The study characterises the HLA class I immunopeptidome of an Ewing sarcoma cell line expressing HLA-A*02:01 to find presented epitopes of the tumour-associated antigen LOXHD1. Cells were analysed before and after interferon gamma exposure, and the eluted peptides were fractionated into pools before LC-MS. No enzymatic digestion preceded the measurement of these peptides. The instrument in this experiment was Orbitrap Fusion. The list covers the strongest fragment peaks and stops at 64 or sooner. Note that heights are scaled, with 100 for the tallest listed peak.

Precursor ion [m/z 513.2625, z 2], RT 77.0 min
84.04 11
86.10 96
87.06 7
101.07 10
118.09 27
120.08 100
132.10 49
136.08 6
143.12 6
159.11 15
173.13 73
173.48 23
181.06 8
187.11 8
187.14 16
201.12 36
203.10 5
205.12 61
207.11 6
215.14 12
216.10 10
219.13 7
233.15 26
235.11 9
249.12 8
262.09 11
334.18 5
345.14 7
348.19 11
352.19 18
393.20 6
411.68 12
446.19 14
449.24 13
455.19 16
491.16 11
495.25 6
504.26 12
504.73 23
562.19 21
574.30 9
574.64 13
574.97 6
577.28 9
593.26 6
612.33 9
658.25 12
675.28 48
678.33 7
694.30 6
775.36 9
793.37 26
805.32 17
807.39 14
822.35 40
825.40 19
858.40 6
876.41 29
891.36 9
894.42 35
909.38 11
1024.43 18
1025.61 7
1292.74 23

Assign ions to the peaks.
120.08 → F immonium
86.10 → L/I immonium
173.13 → a2
132.10 → y1
201.12 → b2
894.42 → b8
876.41 → b8-H2O
793.37 → b7
233.15 → y2
825.40 → y7
807.39 → y7-H2O
446.19 → int TSQE
449.24 → b4
215.14 → y2-H2O
504.26 → precursor-H2O 2+
348.19 → b3
84.04 → E-H2O immonium
216.10 → int SQ
101.07 → Q immonium
577.28 → y5
775.36 → b7-H2O
249.12 → int FT
345.14 → int SQE
678.33 → y6

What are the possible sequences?
SLFTSQETL
Confidence in the match: 95%
Probably co-isolated: NM(ox)NDAIFSV, charge 2, m/z 513.73; its peaks: y1 118.09, y2 205.12, b2 262.09, y3 352.19, b4 491.16, b5 562.19, b6 675.28, b7 822.35, b8 909.38